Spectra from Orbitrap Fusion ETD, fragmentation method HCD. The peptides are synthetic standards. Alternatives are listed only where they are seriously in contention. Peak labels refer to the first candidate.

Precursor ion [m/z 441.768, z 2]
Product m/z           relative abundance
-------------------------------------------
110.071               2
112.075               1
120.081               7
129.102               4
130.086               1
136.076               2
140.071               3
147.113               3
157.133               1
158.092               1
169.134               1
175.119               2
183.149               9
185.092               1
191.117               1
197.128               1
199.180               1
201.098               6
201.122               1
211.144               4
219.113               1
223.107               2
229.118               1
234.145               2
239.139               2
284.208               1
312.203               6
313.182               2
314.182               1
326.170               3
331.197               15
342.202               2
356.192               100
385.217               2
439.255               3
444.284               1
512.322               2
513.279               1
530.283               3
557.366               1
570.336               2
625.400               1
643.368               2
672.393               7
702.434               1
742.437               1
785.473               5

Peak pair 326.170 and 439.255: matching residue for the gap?
Difference 113.085, in line with leucine or isoleucine (L/I) (residue mass 113.084).

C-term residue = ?
K = lysine.

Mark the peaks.
147.113 y1 +K, 234.145 y2 +S, 331.197 y3 +P, 444.284 y4 +L, 557.366 y5 +L, 672.393 y6 +D, 785.473 y7 +L, 211.144 b2 +PL, 326.170 b3 +D, 439.255 b4 +L, 129.102 y1-H2O, 130.086 y1-NH3, 313.182 y3-H2O, 183.149 a2, 342.202 int. LDL

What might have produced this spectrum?
PLDLLPSK
Confidence in the match: confident
Alternative assignments: n/a